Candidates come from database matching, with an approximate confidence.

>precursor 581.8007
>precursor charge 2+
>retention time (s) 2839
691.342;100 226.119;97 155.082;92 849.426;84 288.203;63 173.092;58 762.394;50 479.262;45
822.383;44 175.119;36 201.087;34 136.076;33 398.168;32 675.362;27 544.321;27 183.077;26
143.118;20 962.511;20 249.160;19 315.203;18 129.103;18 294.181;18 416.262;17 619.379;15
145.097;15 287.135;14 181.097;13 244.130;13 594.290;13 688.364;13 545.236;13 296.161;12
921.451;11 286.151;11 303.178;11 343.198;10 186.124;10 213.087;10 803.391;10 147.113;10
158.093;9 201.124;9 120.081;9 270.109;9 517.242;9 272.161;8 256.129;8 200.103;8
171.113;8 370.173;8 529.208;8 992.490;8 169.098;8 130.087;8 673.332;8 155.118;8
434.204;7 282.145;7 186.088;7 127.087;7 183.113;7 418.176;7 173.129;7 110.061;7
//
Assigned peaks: 175.119 -> y1 +R | 303.178 -> y2 +Q | 416.262 -> y3 +L | 544.321 -> y4 +Q | 675.362 -> y5 +M | 762.394 -> y6 +S | 849.426 -> y7 +S | 962.511 -> y8 +L | 201.087 -> b2 +EA | 158.093 -> y1-NH3 | 286.151 -> y2-NH3 | 183.077 -> b2-H2O | 296.161 -> b3-H2O | 173.092 -> a2 | 272.161 -> internal ALS
Plausible peptides:
1. EALSSMQLQR - 99%
Monoisotopic mass: 1161.5812 Da
Cleavages seen: 8 of 9
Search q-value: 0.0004
Organism: Mus musculus
Measured neutral mass: 1161.587 Da
Order not fixed by the main ion series: E1-A2

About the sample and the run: The material is from Mus musculus. Protease: trypsin. Run on Q Exactive HF, fragmented with HCD.